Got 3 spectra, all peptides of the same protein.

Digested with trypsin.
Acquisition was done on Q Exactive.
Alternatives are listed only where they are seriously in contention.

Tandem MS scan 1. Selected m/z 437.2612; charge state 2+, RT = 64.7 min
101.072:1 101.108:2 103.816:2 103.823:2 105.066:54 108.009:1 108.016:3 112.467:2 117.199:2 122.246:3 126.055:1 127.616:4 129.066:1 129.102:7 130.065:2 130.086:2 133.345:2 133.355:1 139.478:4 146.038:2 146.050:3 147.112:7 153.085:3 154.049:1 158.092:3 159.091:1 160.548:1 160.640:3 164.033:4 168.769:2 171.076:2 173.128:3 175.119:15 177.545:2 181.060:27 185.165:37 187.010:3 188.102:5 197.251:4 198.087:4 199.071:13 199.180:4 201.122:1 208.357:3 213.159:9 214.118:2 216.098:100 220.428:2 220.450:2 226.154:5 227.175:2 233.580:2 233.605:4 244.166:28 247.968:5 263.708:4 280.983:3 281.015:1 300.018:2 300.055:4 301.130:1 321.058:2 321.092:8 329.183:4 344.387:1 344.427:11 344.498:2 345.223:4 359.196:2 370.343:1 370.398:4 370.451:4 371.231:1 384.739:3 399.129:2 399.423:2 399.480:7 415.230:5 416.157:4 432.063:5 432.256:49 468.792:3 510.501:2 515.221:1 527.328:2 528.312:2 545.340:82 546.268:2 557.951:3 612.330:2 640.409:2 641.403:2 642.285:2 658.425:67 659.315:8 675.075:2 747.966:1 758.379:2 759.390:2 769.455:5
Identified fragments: 216.098 b2; 545.340 y5; 658.425 y6; 432.256 y4; 175.119 y1; 199.071 b2-NH3; 415.230 y4-NH3; 769.455 y7-NH3; 188.102 a2; 345.223 y3; 329.183 b3; 198.087 b2-H2O; 199.180 IL-CO internal; 158.092 y1-NH3; 384.739 y7-H2O++; 173.128 LS-CO internal; 527.328 y5-H2O; 227.175 IL internal; 640.409 y6-H2O; 528.312 y5-NH3; 641.403 y6-NH3; 371.231 ILSG internal; 201.122 LS internal; 101.072 imm Q
Sequence: SQILSGIR (prob. 99%)

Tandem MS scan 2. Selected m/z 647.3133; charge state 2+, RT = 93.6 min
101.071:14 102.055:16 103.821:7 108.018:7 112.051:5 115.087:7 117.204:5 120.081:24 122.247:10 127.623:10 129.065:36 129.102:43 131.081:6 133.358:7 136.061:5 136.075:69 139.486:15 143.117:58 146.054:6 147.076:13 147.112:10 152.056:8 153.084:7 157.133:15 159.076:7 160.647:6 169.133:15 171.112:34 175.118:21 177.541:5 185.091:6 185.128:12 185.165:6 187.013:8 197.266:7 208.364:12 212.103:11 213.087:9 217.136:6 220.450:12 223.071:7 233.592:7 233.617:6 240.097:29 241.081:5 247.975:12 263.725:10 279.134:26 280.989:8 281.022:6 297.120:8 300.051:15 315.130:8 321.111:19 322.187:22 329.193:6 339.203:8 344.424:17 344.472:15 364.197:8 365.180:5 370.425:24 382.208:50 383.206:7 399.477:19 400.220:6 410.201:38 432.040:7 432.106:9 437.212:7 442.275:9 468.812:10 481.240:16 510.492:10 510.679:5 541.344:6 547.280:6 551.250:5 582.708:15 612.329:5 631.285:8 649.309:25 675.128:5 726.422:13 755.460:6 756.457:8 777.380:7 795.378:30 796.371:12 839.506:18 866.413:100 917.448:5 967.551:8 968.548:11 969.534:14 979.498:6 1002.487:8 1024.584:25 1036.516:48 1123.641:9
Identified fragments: 866.413 y7; 1036.516 y9; 410.201 b4-H2O; 795.378 y6; 240.097 b2-H2O; 120.081 imm F; 322.187 y2; 175.118 y1; 102.055 a1; 481.240 b5-H2O; 101.071 imm Q; 631.285 y5-NH3; 297.120 b3-H2O; 315.130 b3; 437.212 y3; 979.498 y8; 241.081 b2-NH3; 551.250 y4
Sequence: EQGIAFPNDFR (prob. 99%)

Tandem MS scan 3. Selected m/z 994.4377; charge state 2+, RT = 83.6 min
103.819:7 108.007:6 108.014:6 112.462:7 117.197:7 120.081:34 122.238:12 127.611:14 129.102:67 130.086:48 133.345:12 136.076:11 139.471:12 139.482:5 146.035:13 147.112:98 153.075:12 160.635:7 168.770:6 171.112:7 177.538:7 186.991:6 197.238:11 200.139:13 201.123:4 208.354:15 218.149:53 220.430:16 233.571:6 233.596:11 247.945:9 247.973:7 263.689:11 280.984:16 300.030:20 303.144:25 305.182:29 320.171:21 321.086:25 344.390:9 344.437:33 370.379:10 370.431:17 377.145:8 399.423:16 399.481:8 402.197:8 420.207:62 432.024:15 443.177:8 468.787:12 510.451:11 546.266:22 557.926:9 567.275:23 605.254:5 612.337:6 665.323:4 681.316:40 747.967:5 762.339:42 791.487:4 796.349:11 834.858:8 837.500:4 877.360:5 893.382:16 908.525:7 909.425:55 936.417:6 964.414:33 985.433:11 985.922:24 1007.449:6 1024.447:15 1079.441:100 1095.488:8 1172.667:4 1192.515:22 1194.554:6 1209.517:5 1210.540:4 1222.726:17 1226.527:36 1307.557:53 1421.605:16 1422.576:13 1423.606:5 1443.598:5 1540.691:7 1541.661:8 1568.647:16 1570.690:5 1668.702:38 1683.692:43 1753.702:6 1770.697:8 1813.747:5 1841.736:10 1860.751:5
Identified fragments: 1079.441 b9; 147.112 y1; 129.102 y1-H2O; 420.207 y4; 909.425 y8; 218.149 y2; 1307.557 b11; 130.086 y1-NH3; 1683.692 b14; 762.339 b6; 681.316 y6; 1668.702 y15; 1226.527 y11; 120.081 imm F; 964.414 b8; 305.182 y3; 303.144 b2-NH3; 985.922 precursor-NH3++; 567.275 y5; 546.266 b4; 1192.515 b10; 320.171 b2; 1421.605 b12; 1568.647 b13; 893.382 b7; 1024.447 y9; 200.139 y2-H2O; 796.349 y7; 985.433 precursor-H2O++; 136.076 imm Y; 1841.736 b16; 1770.697 b15; 1095.488 y10; 402.197 y4-H2O; 377.145 DNF internal; 834.858 y15++; 443.177 PETD internal; 936.417 a8; 1753.702 b15-NH3; 605.254 y11-NH3++; 1209.517 y11-NH3; 877.360 b15-NH3++; 201.123 y2-NH3
Sequence: YRPETDMADLDNFDSAK (prob. 99%)

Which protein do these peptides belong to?
Lysine--tRNA ligase (lysS, Q8XD57, Escherichia coli).

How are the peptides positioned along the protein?
EQGIAFPNDFR (31-41), SQILSGIR (188-195), YRPETDMADLDNFDSAK (336-352).

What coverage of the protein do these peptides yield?
Together they cover 36 out of 505 residues (7%).